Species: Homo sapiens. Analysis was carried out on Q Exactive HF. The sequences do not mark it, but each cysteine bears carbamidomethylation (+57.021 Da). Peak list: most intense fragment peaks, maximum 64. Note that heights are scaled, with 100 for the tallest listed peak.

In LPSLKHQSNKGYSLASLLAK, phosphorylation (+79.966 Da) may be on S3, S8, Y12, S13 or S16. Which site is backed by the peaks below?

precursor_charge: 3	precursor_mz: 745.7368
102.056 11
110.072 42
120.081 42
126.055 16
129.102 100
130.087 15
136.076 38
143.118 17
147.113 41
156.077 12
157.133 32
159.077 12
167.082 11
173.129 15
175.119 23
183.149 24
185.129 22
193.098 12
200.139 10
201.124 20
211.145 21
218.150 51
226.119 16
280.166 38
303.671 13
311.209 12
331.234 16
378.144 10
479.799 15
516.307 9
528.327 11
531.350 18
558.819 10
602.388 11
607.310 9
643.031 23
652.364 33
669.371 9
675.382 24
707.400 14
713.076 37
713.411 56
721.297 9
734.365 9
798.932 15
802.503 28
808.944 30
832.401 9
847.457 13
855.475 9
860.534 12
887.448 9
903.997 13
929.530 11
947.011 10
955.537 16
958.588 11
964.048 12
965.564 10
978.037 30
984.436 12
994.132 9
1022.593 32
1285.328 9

S3 accounts for b3 at 378.144, y15++ at 808.944 and y17++ at 929.530, which S8 cannot do. The fragment evidence, y15++ at 808.944, y17++ at 929.530 and y10 at 1022.593, agrees with S3 but not with Y12. On the basis of y8 at 802.503, y15++ at 808.944 and y10 at 1022.593, the site that fits is S3, not S13. Site: S3. Peptide: LPS(+79.97)LKHQSNKGYSLASLLAK.

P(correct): 0.98
Ions assigned:
  110.072 Imm-H
  129.102 y1-H2O
  130.087 y1-NH3
  136.076 Imm-Y
  147.113 y1
  157.133 int LA-CO
  159.077 int AS
  183.149 a2
  185.129 int LA
  200.139 y2-H2O
  201.124 y2-NH3
  211.145 b2
  218.150 y2
  280.166 b3-H3PO4
  331.234 y3
  378.144 b3
  531.350 y5
  602.388 y6
  607.310 b10++
  713.076 prec-H3PO4+++
  713.411 prec-H3PO4+++ 13C
  802.503 y8
  808.944 y15++
  847.457 b16-H3PO4++
  887.448 b16-H2O++
  903.997 b17-H3PO4++
  929.530 y17++
  964.048 y18-H3PO4++
  965.564 y9
  1022.593 y10